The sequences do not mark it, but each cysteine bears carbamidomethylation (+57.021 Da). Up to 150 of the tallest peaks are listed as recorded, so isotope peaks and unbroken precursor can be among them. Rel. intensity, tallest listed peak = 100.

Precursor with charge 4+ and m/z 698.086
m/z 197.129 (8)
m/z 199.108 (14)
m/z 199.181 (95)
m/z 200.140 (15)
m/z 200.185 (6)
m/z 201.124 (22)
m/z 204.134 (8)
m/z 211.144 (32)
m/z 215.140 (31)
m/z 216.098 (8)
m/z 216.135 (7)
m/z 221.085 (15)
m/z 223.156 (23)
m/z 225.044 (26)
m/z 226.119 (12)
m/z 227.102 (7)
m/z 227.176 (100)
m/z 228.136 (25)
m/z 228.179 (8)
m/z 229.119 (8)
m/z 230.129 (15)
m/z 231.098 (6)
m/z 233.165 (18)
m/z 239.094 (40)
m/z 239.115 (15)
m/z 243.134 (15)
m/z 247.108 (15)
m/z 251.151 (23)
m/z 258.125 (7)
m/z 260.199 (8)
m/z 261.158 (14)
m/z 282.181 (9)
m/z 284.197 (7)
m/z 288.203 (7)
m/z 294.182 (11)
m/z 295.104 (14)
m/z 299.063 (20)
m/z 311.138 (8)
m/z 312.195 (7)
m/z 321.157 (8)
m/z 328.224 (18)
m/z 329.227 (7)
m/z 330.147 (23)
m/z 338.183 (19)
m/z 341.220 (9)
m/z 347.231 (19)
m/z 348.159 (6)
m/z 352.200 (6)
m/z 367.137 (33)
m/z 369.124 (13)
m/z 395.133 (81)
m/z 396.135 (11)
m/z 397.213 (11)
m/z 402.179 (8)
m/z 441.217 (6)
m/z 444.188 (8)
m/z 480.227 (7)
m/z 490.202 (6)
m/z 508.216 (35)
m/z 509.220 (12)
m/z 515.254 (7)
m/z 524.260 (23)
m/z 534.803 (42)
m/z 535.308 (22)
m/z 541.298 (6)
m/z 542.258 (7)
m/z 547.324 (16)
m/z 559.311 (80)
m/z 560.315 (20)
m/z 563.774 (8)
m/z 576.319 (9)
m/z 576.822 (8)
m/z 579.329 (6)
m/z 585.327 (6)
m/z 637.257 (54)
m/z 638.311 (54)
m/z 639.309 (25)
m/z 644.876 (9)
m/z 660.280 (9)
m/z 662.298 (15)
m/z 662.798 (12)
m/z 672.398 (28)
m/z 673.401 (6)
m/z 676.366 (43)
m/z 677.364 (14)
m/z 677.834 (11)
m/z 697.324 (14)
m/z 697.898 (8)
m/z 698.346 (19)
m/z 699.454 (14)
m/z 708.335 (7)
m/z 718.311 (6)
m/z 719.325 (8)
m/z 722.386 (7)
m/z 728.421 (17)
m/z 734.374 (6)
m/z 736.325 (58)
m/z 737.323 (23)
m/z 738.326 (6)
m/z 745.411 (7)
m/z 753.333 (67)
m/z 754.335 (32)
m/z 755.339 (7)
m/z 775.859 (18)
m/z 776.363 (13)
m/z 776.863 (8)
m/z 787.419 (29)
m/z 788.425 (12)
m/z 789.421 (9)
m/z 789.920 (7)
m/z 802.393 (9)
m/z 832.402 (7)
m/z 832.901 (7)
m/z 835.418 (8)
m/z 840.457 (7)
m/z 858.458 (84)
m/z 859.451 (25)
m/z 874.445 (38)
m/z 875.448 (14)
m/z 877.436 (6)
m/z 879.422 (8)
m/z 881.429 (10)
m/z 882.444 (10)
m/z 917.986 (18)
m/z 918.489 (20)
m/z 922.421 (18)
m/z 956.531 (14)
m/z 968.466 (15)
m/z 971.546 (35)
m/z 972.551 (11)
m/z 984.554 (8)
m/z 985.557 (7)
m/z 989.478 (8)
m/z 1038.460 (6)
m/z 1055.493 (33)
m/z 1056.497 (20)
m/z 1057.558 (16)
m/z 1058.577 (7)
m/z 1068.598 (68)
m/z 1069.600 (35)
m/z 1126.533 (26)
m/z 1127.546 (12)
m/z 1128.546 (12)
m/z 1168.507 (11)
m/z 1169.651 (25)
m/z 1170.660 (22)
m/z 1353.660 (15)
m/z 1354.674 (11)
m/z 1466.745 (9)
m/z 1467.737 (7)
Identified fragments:
- y2-NH3, 321.157
- y2, 338.183
- int LNL, 341.220
- int THL, 352.200
- a3, 367.137
- b3, 395.133
- b3 isotope, 396.135
- int YTH, 402.179
- y6 2+, 441.217
- b4-H2O, 490.202
- b4, 508.216
- b4 isotope, 509.220
- y3, 524.260
- y9 2+, 563.774
- b5, 637.257
- y4, 638.311
- y4 isotope, 639.309
- b10 2+, 662.298
- b10 2+ isotope, 662.798
- a6, 708.335
- b6-H2O, 718.311
- b6, 736.325
- b6 isotope, 737.323
- b6 2nd isotope, 738.326
- y5, 753.333
- y5 isotope, 754.335
- y5 2nd isotope, 755.339
- b12 2+, 775.859
- b12 2+ isotope, 776.363
- b12 2+ 2nd isotope, 776.863
- y13 2+, 802.393
- b13 2+, 832.402
- b13 2+ isotope, 832.901
- y6, 881.429
- b7, 922.421
- y7, 968.466
- y8-NH3, 1038.460
- y8, 1055.493
- y8 isotope, 1056.497
- y9, 1126.533
- y9 isotope, 1127.546
- y9 2nd isotope, 1128.546
- b9-H2O, 1168.507
- y11, 1353.660
- y11 isotope, 1354.674
- y12, 1466.745
- y12 isotope, 1467.737
Best hit: [+27.9949]-NDHIEVWYTHLNLASSKDNWYR, 0.80

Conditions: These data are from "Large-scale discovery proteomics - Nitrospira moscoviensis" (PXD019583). Organism(s): Nitrospira moscoviensis. The sample: strain: M-1; genome: NZ_CP011801.1; material: cells; medium: NOB mineral salts medium with nitrite; setting: membrane bioreactor, steady state; extract: membrane protein fraction (DDM solubilised). Protease used: trypsin. The instrument was Q Exactive.